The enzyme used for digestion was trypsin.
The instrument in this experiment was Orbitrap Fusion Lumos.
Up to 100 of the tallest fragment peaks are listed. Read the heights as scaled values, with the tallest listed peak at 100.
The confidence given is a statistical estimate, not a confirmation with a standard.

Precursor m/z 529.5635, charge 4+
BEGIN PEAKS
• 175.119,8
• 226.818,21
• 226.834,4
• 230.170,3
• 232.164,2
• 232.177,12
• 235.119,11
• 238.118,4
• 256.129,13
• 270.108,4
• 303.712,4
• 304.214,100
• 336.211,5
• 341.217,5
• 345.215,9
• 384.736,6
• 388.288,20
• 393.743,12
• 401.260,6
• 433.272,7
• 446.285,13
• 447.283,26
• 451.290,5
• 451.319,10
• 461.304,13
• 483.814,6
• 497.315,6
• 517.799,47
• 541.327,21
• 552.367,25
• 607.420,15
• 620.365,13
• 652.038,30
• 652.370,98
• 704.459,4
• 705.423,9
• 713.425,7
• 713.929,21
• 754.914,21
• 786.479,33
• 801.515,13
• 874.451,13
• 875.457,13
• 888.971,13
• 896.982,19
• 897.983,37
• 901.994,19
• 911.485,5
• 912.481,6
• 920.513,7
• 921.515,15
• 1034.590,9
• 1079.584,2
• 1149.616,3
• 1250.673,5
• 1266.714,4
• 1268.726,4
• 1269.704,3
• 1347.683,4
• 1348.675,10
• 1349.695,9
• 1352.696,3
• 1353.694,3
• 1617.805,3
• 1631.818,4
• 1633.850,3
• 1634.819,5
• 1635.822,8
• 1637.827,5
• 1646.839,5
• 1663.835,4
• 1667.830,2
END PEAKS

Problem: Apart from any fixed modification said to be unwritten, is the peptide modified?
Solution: Yes: a TMTpro tag on the N-terminus, a TMTpro tag on K2, deamidation on N4 and a TMTpro tag on K10.

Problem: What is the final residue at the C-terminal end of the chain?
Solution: R, that is, arginine.

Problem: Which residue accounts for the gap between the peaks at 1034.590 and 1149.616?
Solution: The difference is 115.026, which corresponds to asparagine (N) with deamidation, residue mass 115.027.

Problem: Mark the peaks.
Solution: 175.12 y1; 238.12 int. GTP-H2O; 256.13 int. GTP; 270.11 int. PGD; 304.21 y2^2+; 433.27 b1; 483.81 b3^2+; 517.80 y7^2+; 541.33 b4^2+; 607.42 y2; 620.37 b6^2+; 705.42 y3-NH3; 754.91 b9^2+; 1034.59 y7; 1149.62 y8; 1250.67 y9

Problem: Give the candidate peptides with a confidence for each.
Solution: [TMTpro]-QK[TMTpro]TN[Deamidated]GTPGDK[TMTpro]R (99%)